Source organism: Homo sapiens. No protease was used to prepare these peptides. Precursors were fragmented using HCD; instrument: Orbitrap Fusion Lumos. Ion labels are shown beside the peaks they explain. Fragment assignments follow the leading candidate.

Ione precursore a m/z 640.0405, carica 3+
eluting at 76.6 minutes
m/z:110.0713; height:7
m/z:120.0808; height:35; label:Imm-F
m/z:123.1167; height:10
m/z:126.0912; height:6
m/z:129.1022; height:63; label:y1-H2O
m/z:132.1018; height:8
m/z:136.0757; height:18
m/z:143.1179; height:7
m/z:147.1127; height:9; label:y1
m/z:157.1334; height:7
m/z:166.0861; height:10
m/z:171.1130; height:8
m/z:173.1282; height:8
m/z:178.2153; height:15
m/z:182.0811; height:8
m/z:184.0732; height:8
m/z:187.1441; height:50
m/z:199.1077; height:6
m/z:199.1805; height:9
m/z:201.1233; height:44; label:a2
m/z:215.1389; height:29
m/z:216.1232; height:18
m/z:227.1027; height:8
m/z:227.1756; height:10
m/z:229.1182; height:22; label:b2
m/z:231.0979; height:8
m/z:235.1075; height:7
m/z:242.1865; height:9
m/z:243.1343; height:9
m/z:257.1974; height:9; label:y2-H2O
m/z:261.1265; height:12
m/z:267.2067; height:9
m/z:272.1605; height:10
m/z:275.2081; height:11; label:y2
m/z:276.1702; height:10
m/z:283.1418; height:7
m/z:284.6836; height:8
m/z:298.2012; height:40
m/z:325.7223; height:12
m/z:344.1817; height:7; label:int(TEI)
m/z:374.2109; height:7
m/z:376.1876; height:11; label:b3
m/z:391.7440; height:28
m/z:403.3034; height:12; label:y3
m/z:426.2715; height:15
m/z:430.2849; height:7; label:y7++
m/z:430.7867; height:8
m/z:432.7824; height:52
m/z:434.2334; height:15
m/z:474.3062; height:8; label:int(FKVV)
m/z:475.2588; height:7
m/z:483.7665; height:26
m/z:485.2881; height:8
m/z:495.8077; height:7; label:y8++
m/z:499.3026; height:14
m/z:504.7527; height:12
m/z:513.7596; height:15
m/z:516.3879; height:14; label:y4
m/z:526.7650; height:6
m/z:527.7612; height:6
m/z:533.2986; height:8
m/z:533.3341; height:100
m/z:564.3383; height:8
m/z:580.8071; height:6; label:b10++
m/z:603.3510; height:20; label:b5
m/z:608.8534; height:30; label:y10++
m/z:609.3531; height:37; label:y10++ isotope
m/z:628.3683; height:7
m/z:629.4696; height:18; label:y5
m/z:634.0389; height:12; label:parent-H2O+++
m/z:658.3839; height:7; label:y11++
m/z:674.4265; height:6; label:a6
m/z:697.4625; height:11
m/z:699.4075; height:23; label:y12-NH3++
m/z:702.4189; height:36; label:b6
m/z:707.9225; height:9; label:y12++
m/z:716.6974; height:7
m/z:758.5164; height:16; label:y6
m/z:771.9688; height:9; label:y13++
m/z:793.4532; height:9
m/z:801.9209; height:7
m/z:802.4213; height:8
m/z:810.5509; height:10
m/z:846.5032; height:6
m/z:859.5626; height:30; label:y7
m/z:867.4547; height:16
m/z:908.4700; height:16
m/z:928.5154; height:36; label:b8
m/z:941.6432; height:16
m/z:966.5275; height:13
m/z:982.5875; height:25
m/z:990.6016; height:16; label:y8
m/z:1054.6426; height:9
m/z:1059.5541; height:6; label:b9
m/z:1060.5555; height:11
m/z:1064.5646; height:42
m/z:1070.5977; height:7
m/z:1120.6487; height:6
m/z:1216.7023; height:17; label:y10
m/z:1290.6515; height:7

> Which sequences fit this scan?
DLFKVVPEMTEILKKK
Reliability: confident
Not ruled out: none